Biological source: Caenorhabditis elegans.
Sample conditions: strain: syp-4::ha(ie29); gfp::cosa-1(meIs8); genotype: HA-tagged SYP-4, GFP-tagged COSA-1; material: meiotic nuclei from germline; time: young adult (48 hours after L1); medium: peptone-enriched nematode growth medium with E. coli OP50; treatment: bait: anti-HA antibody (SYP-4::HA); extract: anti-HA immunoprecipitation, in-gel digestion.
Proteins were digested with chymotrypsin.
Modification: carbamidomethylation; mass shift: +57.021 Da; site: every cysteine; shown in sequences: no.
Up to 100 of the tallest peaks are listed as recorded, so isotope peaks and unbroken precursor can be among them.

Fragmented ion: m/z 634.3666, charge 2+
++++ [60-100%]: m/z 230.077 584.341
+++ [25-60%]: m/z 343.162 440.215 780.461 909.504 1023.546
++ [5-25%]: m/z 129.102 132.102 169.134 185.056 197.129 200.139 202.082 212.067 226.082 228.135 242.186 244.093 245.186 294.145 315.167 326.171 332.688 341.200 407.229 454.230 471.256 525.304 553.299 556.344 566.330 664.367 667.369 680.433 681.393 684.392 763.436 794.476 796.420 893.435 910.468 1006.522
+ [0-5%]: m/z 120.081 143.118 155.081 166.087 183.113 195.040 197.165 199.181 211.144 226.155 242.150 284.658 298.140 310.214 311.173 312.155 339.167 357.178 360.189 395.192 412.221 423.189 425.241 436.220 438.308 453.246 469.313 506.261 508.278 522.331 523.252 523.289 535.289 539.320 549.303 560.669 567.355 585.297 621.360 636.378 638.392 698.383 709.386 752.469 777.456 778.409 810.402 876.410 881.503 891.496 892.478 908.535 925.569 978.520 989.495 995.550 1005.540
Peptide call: DNLKIPVENLL
Confidence in the match: very strong, 99%
Elemental formula: C57H98N14O18
Precursor error: +0.2 ppm
Share of listed intensity explained: 75%
Backbone bonds with an ion: 9 of 10
From protein: Very long-chain specific acyl-CoA dehydrogenase, mitochondrial (acdh-12, Q19057)
Protein positions: 281-291
Precursor neutral mass: 1266.719 Da
Order not shown by the fragments: D1-N2
Explained peaks: 584.341 = b5 | 230.077 = b2 | 909.504 = b8 | 1023.546 = b9 | 343.162 = b3 | 440.215 = int PVEN | 780.461 = b7 | 553.299 = int PVENL | 471.256 = b4 | 200.139 = int NL-CO | 681.393 = b6 | 566.330 = b5-H2O | 245.186 = y2 | 667.369 = y6-NH3 | 326.171 = int PVE | 454.230 = b4-NH3 | 226.082 = int EN-H2O | 1006.522 = b9-NH3 | 244.093 = int EN | 242.186 = int LK | 197.129 = int PV | 169.134 = int PV-CO | 228.135 = int NL | 684.392 = y6 | 664.367 = b6-NH3 | 315.167 = a3 | 763.436 = b7-NH3 | 202.082 = a2 | 341.200 = b6 2+ | 556.344 = a5 | 212.067 = b2-H2O | 132.102 = y1 | 332.688 = b6-NH3 2+ | 995.550 = a9 | 339.167 = int ENL-H2O | 357.178 = int ENL | 469.313 = int NLKI | 453.246 = b4-H2O | 1005.540 = b9-H2O | 211.144 = int IP | 310.214 = int IPV | 892.478 = b8-NH3 | 752.469 = a7 | 925.569 = y8 | 891.496 = b8-H2O | 438.308 = int KIPV